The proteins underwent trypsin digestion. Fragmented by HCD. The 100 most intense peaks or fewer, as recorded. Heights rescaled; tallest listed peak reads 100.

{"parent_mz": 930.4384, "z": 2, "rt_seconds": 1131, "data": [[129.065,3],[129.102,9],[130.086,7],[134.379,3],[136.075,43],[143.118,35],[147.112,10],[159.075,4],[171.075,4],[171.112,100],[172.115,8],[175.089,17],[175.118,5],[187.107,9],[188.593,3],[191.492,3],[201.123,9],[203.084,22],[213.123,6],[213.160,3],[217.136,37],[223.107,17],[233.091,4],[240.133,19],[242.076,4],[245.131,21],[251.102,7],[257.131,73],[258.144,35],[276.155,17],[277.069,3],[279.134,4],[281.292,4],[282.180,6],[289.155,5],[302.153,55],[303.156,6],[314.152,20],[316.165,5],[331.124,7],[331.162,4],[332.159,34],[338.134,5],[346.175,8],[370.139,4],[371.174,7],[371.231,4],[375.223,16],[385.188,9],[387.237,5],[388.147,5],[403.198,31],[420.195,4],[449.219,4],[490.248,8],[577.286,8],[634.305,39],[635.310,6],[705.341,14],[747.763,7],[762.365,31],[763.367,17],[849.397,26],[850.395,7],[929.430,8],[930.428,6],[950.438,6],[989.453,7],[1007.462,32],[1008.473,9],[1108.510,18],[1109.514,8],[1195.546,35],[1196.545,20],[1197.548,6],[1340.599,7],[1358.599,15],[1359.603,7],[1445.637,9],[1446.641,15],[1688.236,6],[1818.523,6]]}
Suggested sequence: VAMLSYSTGTSGAGSDVEK
P(correct): 99%
Precursor error: +0.2 ppm; Backbone bonds with an ion: 17 of 18; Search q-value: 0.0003
Fragment annotation: internal GA (129.065) | y(1)-H2O (129.102) | y(1)-NH3 (130.086) | Y immonium (136.075) | a(2) (143.118) | y(1) (147.112) | internal TG (159.075) | b(2) (171.112) | b(2) isotope (172.115) | internal AM-CO (175.089) | internal LS (201.123) | internal AM (203.084) | internal ML-CO (217.136) | internal SY-CO (223.107) | internal SY-H2O (233.091) | internal ML (245.131) | internal SY (251.102) | y(2)-H2O (258.144) | y(2) (276.155) | b(3) (302.153) | b(3) isotope (303.156) | internal AGSD (331.124) | internal SYS (338.134) | y(3) (375.223) | internal AMLS (403.198) | y(4) (490.248) | y(5) (577.286) | y(6) (634.305) | y(6) isotope (635.310) | y(7) (705.341) | y(8) (762.365) | y(8) isotope (763.367) | y(9) (849.397) | y(9) isotope (850.395) | y(10) (950.438) | y(11)-H2O (989.453) | y(11) (1007.462) | y(11) isotope (1008.473) | y(12) (1108.510) | y(12) isotope (1109.514) | y(13) (1195.546) | y(13) isotope (1196.545) | y(13) 2nd isotope (1197.548) | y(14)-H2O (1340.599) | y(14) (1358.599) | y(14) isotope (1359.603) | y(15) (1445.637) | y(15) isotope (1446.641)